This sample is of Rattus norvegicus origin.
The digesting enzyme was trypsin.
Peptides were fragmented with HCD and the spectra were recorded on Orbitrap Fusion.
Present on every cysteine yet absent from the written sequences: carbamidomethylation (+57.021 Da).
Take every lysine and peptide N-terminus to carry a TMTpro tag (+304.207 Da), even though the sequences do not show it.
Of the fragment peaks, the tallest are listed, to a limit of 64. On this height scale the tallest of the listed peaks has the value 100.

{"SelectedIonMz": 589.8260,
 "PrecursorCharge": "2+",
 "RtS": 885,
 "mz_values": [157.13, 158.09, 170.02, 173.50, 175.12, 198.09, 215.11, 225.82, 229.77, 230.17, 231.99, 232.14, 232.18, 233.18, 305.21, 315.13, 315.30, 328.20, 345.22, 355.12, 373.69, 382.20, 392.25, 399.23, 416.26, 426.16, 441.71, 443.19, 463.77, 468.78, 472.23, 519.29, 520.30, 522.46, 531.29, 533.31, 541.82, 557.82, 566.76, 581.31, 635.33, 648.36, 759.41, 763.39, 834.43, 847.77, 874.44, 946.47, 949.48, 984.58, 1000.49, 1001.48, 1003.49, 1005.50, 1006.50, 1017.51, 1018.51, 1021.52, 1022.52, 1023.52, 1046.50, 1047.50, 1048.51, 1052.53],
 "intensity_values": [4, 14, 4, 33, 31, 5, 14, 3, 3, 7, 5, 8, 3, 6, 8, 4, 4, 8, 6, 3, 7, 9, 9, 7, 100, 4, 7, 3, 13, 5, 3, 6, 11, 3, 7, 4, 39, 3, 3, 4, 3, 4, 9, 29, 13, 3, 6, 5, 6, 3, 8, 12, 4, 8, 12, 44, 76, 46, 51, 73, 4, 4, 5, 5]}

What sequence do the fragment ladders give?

The precursor ion at m/z 589.8260 carries charge 2+, so its neutral mass is 1177.637 Da.

The y series goes from the C-terminus, and its starting value is water plus a proton (19.018):
y1 175.12: +156.10 = R
y2 232.14: +57.02 = G
y3 345.22: +113.08 = L/I
y4 416.26: +71.04 = A
y5 531.29: +115.03 = D
Whole peptide (MH+) minus the last y ion: 647.35 = a gap that this step does not resolve

Take a proton (1.007) as the start and read the b series from the N-terminus:
b1 392.25: +391.24 = S with the terminal +304.21
b2 520.30: +128.05 = Q
b3 648.36: +128.06 = Q
b4 763.39: +115.03 = D
b5 834.43: +71.04 = A
Mass difference, last b ion to MH+ minus H2O: 326.20 = a gap that this step does not resolve

The sequence assigned to this spectrum is SQQDALGR, and its computed mass is 1177.638 Da. The mass differences alone cannot distinguish L from I.

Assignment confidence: very strong
Interpreted peaks: y1-NH3 at 158.09, y1 at 175.12, y2-NH3 at 215.11, y2 at 232.14, whole tag at 305.21, int QDA at 315.13, y3-NH3 at 328.20, y3 at 345.22, b1 at 392.25, y4-NH3 at 399.23, y4 at 416.26, int QQDA at 443.19, b2 at 520.30, y5 at 531.29, p-NH3^2 at 581.31, b3 at 648.36, b4 at 763.39, b5 at 834.43